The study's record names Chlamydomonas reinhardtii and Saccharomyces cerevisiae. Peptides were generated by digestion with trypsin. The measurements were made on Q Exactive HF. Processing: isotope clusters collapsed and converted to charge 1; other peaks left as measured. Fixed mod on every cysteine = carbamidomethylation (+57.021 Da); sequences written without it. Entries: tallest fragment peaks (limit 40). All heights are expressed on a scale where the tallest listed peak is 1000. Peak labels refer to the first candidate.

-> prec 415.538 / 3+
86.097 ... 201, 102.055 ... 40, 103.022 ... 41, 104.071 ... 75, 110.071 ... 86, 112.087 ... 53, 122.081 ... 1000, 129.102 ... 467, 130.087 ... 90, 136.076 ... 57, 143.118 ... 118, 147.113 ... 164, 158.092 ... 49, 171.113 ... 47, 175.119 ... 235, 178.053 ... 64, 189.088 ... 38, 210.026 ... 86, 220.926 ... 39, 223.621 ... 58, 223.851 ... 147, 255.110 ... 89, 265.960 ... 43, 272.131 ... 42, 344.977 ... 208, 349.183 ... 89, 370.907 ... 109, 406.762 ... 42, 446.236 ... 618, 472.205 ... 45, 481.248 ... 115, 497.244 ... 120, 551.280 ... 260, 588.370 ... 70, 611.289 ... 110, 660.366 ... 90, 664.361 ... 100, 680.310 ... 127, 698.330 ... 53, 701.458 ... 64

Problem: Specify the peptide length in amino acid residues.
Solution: A total of 12 residues.

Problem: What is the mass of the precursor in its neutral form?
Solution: 1243.592 Da; that is (m/z − 1.00728) times 3.

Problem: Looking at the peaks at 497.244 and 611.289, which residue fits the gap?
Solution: The spacing of 114.045 matches asparagine (N), whose residue mass is 114.043.

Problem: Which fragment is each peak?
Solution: y1 +R 175.119 | y3 +SS 349.183 | y4 +P 446.236 | y4^2+ 223.621 | b2 +DR 272.131 | b5 +PGA 497.244 | b6 +N 611.289 | b7 +S 698.330 | y1-17 158.092 | b2-17 255.110 | b7-18 680.310 | R-17 immonium 112.087

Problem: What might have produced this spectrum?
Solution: DRPGANSTPSSR (very high, 99%)